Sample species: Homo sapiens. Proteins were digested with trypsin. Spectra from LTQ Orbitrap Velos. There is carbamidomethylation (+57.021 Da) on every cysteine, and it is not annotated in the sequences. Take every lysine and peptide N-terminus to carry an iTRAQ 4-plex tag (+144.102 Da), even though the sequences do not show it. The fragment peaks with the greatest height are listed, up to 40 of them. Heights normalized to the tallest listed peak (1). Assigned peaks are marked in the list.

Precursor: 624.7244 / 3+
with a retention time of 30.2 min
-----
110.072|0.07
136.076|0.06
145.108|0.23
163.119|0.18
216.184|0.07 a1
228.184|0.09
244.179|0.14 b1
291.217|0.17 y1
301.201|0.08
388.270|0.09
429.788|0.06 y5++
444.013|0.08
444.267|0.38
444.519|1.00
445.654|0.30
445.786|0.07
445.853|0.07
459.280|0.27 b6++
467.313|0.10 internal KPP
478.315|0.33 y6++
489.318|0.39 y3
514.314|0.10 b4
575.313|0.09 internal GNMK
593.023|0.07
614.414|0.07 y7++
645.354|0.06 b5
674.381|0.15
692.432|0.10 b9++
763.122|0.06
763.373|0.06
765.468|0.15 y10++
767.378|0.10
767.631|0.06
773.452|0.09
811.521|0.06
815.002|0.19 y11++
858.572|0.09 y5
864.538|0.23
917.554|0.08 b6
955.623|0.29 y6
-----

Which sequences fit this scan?
VVGNMKPPKPTK
Probability: 99%

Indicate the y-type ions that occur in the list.
y1, y3, y5, y6, y7, y10 and y11.

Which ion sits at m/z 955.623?
The ion observed at m/z 955.623 is y6. It represents the last 6 residues (PPKPTK), charge 1+.